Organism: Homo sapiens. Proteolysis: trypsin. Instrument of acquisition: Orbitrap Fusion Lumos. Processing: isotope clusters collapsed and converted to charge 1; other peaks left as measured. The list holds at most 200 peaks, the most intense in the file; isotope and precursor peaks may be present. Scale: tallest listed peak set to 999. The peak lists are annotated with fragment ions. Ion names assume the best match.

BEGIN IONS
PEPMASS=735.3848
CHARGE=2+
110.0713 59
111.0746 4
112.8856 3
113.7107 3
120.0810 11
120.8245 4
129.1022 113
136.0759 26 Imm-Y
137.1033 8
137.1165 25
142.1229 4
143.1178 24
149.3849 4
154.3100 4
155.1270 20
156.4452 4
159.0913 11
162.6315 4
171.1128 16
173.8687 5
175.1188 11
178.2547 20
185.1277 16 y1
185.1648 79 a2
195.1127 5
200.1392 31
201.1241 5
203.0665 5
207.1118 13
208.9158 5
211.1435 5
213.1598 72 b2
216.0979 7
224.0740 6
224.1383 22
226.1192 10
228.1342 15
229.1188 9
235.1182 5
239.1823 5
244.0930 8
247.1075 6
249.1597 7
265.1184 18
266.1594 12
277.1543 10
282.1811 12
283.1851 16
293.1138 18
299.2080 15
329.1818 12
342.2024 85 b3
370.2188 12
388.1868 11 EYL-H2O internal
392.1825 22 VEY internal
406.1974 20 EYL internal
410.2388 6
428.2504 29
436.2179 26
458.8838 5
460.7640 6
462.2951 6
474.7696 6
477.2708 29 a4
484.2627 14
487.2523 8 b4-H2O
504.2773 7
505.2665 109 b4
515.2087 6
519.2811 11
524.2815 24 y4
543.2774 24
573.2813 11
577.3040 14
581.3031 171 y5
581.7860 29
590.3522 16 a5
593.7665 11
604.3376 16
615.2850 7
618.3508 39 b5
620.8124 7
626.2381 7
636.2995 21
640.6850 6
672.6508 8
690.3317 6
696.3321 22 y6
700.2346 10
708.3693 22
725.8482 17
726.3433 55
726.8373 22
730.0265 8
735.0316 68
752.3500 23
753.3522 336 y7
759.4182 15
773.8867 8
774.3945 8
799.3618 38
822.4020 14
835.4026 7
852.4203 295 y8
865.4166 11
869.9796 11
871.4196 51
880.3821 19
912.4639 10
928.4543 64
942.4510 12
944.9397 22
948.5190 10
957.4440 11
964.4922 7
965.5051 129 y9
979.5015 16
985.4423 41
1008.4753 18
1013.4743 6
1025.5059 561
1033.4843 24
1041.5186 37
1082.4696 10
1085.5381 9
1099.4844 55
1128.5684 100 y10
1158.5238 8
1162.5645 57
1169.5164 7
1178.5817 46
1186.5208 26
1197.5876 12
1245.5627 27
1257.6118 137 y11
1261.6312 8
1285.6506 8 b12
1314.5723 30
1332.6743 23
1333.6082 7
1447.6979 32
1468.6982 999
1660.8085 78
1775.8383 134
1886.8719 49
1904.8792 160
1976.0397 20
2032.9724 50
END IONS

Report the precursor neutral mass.
1468.755 Da, from (m/z − 1.00728) × 2.

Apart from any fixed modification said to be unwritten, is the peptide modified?
Modified: yes (a heavy SILAC label on R13).

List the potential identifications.
IVEYLVGDGPQNR(+10) [very strong, 99%]

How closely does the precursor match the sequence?
Theory gives m/z 735.3848; the error is then +0.1 ppm.

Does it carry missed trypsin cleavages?
Missed sites: 0.

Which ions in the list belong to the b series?
b2, b3, b4, b5 and b12.

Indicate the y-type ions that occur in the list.
y1, y4, y5, y6, y7, y8, y9, y10 and y11.